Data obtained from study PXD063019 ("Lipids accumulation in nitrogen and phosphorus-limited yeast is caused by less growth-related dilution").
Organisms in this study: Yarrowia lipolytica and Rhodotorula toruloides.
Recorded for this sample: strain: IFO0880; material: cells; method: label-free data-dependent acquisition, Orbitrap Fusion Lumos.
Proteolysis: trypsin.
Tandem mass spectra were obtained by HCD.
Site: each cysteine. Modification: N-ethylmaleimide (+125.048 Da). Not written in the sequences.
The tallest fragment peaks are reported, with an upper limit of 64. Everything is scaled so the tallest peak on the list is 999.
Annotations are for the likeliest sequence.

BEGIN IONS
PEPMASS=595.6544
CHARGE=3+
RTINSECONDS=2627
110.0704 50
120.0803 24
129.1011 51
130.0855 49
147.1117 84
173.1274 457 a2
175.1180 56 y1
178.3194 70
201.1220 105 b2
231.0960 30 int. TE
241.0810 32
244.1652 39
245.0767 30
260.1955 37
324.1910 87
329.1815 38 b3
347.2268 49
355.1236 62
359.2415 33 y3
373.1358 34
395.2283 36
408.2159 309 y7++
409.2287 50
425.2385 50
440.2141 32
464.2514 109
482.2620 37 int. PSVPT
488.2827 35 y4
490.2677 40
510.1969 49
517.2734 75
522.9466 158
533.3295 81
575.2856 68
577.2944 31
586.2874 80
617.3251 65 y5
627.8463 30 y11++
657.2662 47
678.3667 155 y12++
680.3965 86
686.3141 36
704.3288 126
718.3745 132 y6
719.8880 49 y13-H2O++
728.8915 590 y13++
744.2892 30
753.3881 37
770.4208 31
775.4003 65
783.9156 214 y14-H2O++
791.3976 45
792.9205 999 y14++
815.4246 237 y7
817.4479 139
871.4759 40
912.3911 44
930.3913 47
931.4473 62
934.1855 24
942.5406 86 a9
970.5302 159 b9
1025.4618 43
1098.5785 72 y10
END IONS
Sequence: SLQTTRPSVPTEELAR
ID confidence: very high
Elemental formula: C75H129N23O27; Calculated monoisotopic mass: 1783.9428 Da; Precursor mass error: -0.8 ppm; Matched intensity: 61%; Bonds covered: 11 of 15; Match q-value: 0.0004; Organism: Rhodotorula toruloides; Observed mass: 1783.941 Da; Residues whose order the peaks leave open: S1-L2, P7-V9, L14-A15